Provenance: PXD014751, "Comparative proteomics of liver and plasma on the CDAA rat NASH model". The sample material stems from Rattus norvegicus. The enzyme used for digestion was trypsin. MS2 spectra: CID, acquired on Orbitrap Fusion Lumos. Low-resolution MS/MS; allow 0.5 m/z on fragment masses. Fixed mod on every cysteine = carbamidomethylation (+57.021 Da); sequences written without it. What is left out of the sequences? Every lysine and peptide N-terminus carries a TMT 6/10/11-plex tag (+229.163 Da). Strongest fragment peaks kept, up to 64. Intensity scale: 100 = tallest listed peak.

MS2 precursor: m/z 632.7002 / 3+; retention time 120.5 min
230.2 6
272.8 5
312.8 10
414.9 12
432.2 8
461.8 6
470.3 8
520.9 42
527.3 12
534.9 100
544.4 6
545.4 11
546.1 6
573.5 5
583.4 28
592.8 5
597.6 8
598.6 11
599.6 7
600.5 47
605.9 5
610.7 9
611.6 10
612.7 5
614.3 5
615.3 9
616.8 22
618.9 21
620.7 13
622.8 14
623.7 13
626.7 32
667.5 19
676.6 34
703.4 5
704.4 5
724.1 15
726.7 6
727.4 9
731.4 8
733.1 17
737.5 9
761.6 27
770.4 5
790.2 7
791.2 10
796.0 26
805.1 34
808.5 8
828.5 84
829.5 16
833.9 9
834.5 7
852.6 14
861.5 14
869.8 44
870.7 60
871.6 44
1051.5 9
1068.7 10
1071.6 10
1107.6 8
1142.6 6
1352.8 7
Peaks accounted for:
* 432.2 = y4
* 545.4 = y5 +L
* 731.4 = y7 +VS
* 828.5 = y8 +P
* 414.9 = y8(2+)
* 1071.6 = y11 +GGE
* 1142.6 = y12 +A
* 1352.8 = y14 +PL
* 544.4 = b3 +SAR
* 272.8 = b3(2+)
* 1068.7 = b9
* 534.9 = b9(2+)
* 583.4 = b10(2+) +P
* 676.6 = b12(2+) +VS
* 733.1 = b13(2+) +L
* 761.6 = b14(2+) +G
* 805.1 = b15(2+) +S
* 861.5 = b16(2+) +L
* 614.3 = y6-H2O
* 615.3 = y6-NH3
* 737.5 = b5-NH3
* 808.5 = b6-NH3
* 667.5 = b12-H2O(2+)
* 724.1 = b13-H2O(2+)
* 796.0 = b15-H2O(2+)
* 852.6 = b16-H2O(2+)
* 470.3 = b8(2+) or y9-H2O(2+)
* 626.7 = parent-H2O(3+)
* 829.5 = y8 M+1
Top candidate: SARPLAGGEPVSLGSLR (very high)
PTMs: only the fixed ones
Monoisotopic mass: 1895.0791 Da
Error: -0.2 ppm
Matched intensity: 54%
Bond coverage: 10 of 16
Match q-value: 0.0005
Protein: Glutathione peroxidase 1 (Gpx1, P04041)
Taxon: Rattus norvegicus
Neutral mass: 1895.079 Da
Termini: one end was not made by the enzyme
Order not shown by the fragments: S1-R3, P4-L5, G7-E9, V11-S12